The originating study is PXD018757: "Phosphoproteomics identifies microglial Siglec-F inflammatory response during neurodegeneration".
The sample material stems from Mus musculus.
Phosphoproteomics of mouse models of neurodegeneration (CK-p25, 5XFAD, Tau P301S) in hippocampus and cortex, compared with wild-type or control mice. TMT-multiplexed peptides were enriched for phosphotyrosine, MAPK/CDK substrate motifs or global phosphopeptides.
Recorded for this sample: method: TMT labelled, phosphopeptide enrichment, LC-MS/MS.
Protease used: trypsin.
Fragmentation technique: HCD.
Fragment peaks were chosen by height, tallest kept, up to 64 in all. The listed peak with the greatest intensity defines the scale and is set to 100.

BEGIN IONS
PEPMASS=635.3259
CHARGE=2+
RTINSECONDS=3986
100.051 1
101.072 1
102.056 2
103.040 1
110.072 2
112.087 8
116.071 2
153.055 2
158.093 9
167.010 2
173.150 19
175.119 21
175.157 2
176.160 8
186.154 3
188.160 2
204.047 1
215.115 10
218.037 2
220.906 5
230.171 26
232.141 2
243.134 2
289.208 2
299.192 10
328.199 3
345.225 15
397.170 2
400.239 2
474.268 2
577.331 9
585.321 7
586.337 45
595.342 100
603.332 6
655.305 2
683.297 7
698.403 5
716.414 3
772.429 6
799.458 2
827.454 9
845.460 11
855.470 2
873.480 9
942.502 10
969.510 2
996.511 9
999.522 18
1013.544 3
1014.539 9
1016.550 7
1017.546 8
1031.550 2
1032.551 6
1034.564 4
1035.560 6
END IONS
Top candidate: (+229.16)-S(+79.97)TGQLELGR - almost certain
Mods: a TMT 6/10/11-plex tag on the N-terminus and phosphorylation on S1 | Formula: C47[13C]4H90N14[15N]O20P | Theoretical neutral mass: 1268.6329 Da | Precursor mass error: +3.4 ppm | Share of listed intensity explained: 41% | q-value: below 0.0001 | Protein: Arf-GAP with GTPase, ANK repeat and PH domain-containing protein 1 (Agap1, E9Q3K3) | Position in protein: 92-100
Fragment annotation:
* 175.12 = y(1)
* 232.14 = y(2)
* 345.23 = y(3)
* 474.27 = y(4)
* 772.43 = y(7)
* 873.48 = y(8)
* 397.17 = b(1)
* 683.30 = b(4)
* 158.09 = y(1)-17
* 215.12 = y(2)-17
* 328.20 = y(3)-17
* 855.47 = y(8)-18
* 400.24 = b(2)-98
* 585.32 = b(4)-98
* 698.40 = b(5)-98
* 827.45 = b(6)-98
* 655.31 = a(4)
* 586.34 = parent-98^2
* 101.07 = immonium Q
* 102.06 = immonium E
* 112.09 = immonium R-17
* 230.17 = whole tag